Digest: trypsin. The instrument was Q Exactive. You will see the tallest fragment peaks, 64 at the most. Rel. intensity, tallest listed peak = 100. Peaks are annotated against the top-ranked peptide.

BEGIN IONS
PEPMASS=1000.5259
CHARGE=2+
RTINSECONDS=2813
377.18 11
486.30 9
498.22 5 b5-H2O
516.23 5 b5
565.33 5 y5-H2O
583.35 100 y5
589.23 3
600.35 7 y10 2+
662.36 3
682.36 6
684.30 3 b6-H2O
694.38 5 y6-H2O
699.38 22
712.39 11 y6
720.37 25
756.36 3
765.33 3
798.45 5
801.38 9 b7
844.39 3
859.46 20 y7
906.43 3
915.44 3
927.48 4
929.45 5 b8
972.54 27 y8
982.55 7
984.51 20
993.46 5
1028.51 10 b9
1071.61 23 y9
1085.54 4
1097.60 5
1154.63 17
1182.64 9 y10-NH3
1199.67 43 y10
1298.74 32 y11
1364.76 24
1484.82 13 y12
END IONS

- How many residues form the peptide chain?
  Residue count: 17.

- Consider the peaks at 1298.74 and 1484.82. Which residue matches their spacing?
  Here the gap is 186.08, a match for tryptophan (W) with its residue mass of 186.08.

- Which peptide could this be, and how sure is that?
    ALDSEWVQVIFEPPEIK	99%